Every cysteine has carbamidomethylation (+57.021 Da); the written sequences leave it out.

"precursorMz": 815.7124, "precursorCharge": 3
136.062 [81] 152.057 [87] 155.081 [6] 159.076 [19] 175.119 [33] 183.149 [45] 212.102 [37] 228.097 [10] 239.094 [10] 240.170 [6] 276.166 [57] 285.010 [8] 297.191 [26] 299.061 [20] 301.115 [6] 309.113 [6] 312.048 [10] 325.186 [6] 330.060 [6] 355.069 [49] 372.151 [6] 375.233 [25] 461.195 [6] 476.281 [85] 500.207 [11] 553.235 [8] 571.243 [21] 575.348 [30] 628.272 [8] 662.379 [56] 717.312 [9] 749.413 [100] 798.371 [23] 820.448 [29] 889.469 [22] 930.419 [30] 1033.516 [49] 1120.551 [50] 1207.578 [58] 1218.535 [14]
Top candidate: ASASGSGAQVGGPISSGSS(+79.97)ASSVTVTR
Reliability: 0.90
Lower-ranked matches: ASASGSGAQVGGPISSGS(+79.97)SASSVTVTR (0.10)
The peaks do not settle the modification site.
Calculated mass: 2444.1180 Da | Precursor error: -1.1 ppm | Explained intensity: 66% | Cleavages seen: 13 of 26 | Measured neutral mass: 2444.115 Da
Identified fragments for the leading candidate: int(GP) = 155.081, b2 = 159.076, y1 = 175.119, b3-H2O = 212.102, y2 = 276.166, int(GGPI) = 325.186, y3 = 375.233, b6 = 461.195, y4 = 476.281, b7-H2O = 500.207, b8-H2O = 571.243, y5 = 575.348, y6 = 662.379, b9 = 717.312, y7 = 749.413, b10-H2O = 798.371, y8 = 820.448, y9-H3PO4 = 889.469, b12 = 930.419, y11-H3PO4 = 1033.516, y12-H3PO4 = 1120.551, y13-H3PO4 = 1207.578, y12 = 1218.535

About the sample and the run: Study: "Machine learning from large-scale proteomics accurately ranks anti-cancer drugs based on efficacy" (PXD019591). The biological source of the sample is Homo sapiens. The sample: material: cancer cell line. Proteolysis: trypsin. The instrument was Q Exactive Plus.